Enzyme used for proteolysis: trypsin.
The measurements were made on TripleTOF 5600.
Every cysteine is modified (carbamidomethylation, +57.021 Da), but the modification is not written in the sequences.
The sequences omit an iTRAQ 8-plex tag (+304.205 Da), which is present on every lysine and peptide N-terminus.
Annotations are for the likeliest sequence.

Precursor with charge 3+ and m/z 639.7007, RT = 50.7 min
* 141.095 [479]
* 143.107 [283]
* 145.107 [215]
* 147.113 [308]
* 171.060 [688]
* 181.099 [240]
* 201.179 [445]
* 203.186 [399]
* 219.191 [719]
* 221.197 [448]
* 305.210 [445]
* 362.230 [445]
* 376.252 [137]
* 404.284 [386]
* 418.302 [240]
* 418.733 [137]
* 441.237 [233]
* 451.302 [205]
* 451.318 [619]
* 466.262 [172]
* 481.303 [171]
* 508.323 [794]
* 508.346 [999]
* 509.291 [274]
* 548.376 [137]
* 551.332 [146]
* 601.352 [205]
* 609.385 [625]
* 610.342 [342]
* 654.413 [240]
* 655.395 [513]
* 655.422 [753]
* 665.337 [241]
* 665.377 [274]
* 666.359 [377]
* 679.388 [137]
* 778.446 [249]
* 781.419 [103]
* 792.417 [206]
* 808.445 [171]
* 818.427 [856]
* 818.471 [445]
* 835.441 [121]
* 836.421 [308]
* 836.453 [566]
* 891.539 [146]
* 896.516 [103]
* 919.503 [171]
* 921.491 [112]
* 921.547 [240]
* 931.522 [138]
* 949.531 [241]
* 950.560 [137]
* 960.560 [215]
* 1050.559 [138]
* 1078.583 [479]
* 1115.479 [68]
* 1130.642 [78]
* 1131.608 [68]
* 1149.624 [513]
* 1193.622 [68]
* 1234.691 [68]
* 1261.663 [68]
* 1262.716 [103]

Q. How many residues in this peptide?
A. It has 12 residues.

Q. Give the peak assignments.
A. {"y1": 451.318, "y2": 508.346, "y3": 655.422, "y11^2": 778.446, "b1": 362.230, "b5": 836.453, "b6": 949.531, "b7": 1078.583, "b8": 1149.624, "b9": 1262.716, "y6-H2O": 950.560, "b5-H2O": 818.427, "b6-H2O": 931.522, "b8-H2O": 1131.608, "a2": 481.303, "a6": 921.547, "EPTL internal": 441.237}

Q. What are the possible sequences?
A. GFEPTLEALFGK
Posterior probability: 99%

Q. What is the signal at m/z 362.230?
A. m/z 362.230, ion b1, the first residue (G), charge 1+.

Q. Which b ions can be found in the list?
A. b1, b5, b6, b7, b8 and b9.

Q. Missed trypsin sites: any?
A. No site was missed.

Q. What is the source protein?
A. Apolipoprotein B-100 (Apob, E9Q414), residues 696 to 707.